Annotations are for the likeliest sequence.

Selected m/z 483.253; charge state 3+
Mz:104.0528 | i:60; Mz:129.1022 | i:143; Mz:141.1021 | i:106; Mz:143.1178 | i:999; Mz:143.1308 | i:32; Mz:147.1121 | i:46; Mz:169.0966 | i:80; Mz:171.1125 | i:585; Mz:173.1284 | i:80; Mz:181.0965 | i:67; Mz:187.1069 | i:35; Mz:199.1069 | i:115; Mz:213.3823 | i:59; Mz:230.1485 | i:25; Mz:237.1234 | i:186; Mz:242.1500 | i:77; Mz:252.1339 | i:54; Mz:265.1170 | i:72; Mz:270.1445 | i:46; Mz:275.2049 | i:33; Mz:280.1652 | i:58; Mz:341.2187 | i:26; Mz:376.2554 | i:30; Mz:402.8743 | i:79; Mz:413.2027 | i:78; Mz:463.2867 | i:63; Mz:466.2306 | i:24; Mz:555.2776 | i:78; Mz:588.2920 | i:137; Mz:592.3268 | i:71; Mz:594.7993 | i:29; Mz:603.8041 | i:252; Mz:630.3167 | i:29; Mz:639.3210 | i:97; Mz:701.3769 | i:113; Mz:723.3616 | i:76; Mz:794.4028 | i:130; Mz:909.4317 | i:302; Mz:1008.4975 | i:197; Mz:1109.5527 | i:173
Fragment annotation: immonium M (104.0528), y1-H2O (129.1022), int AP-CO (141.1021), a2 (143.1178), y1 (147.1121), int AP (169.0966), b2 (171.1125), int PT-H2O (181.0965), int PT (199.1069), int TK (230.1485), b3 (242.1500), int APT-H2O (252.1339), int APT (270.1445), y2 (275.2049), y3 (376.2554), y11³⁺ (402.8743), int PTVD (413.2027), y4 (463.2867), y10²⁺ (555.2776), y5 (592.3268), y11-H2O²⁺ (594.7993), y11²⁺ (603.8041), y12-H2O²⁺ (630.3167), y12²⁺ (639.3210), y6 (723.3616), y7 (794.4028), y8 (909.4317), y9 (1008.4975), y10 (1109.5527)
Hits:
#1 GIAPTVDAMESTKK, firm
Monoisotopic mass: 1446.7388 Da
Bonds covered: 12 of 13
Measured neutral mass: 1446.737 Da
Order not fixed by the main ion series: G1-I2

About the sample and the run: The sample was prepared from Maribacter sp. MAR_2009_72. Sample details: strain: MAR_2009_72 (DSM 29384); material: cells; medium: HaHa_100V with 0.3 g/L casamino acids; treatment: galactose; dose: 2 g/L; time: harvest at OD600 0.25. Digest: trypsin. Acquisition: HCD on Q Exactive HF.